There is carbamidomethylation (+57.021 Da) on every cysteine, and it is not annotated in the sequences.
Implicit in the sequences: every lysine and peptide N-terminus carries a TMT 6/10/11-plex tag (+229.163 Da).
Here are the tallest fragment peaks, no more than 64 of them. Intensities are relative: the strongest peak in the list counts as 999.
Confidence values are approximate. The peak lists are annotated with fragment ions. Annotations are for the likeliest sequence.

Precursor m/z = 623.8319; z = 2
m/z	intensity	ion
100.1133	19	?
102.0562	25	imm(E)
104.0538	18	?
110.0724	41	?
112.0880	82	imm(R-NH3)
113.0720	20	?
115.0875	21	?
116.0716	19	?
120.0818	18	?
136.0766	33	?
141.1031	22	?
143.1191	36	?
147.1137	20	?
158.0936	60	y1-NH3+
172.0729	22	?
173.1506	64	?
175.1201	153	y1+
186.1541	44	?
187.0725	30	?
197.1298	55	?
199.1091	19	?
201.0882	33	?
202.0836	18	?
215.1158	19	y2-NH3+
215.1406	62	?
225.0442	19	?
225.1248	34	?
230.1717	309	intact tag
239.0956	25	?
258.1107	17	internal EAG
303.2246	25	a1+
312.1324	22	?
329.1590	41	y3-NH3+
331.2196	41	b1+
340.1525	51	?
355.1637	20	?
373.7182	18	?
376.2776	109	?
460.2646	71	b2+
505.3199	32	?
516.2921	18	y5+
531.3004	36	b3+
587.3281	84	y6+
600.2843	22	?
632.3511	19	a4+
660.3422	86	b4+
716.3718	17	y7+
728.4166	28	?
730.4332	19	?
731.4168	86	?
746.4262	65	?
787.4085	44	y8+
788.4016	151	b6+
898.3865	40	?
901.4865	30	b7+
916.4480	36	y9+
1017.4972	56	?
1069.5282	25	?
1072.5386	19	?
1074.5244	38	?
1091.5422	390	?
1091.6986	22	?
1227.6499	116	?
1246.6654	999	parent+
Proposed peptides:
#1 TEAEAGLNGR [very strong, 99%]
Modifications: only the fixed ones
Chemical formula: C48[13C]4H88N15[15N]O19
Calculated mass: 1245.6516 Da
Precursor error: -1.9 ppm
Matched intensity: 56%
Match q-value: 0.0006
Source protein: Choline dehydrogenase (betA4, Q0K5K1)
Position in protein: 65-74
Organism: Cupriavidus necator
Precursor neutral mass: 1245.649 Da
Order taken from the database: N8-G9

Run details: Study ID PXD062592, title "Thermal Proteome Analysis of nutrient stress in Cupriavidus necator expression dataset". Source species: Cupriavidus necator H16. Experimental condition: strain: H16; material: cells. Peptides were produced with trypsin as the protease. Data were collected on Q Exactive. Note that fragments of known charge are reported as if singly charged.